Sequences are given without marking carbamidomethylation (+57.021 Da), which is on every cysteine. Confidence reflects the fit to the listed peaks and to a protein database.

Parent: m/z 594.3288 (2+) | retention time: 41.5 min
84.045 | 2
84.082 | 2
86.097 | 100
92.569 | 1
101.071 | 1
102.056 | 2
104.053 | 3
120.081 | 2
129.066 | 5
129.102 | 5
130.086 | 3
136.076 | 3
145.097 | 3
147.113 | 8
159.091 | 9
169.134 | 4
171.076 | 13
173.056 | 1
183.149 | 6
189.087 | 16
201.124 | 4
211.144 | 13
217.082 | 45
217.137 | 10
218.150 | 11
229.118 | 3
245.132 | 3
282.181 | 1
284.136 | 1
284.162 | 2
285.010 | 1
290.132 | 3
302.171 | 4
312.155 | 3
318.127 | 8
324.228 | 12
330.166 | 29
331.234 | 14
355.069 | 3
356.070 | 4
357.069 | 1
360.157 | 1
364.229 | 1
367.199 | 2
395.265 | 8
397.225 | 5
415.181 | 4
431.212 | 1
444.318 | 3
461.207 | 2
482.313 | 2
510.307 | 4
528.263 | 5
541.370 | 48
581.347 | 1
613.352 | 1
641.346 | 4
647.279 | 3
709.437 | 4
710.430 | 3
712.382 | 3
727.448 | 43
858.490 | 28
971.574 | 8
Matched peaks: 147.113 y1, 218.150 y2, 331.234 y3, 444.318 y4, 541.370 y5, 727.448 y6, 364.229 y6^2, 858.490 y7, 971.574 y8, 217.082 b2, 330.166 b3, 461.207 b4, 647.279 b5, 129.102 y1-18, 130.086 y1-17, 201.124 y2-17, 710.430 y6-17, 312.155 b3-18, 189.087 a2, 302.171 a3, 183.149 internal PI-28, 211.144 internal PI, 217.137 internal IM-28, 229.118 internal DI, 245.132 internal IM, 290.132 internal MW-28, 318.127 internal MW, 324.228 internal PII, 360.157 internal DIM, 395.265 internal PIIA, 397.225 internal WPI, 415.181 internal MWP, 431.212 internal IMW, 510.307 internal WPII, 528.263 internal IMWP, 84.082 imm. K-17, 86.097 imm. L/I, 104.053 imm. M, 159.091 imm. W
Putative peptide: TDIMWPIIAK (high)
Chemical formula: C56H90N12O14S; Calculated mass: 1186.6420 Da; Intensity explained: 87%; Protein match: Bifunctional coenzyme A synthase (COASY, Q13057); Stretches of unproven order: T1-D2

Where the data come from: The biological source of the sample is Homo sapiens. Which fragmentation method? HCD.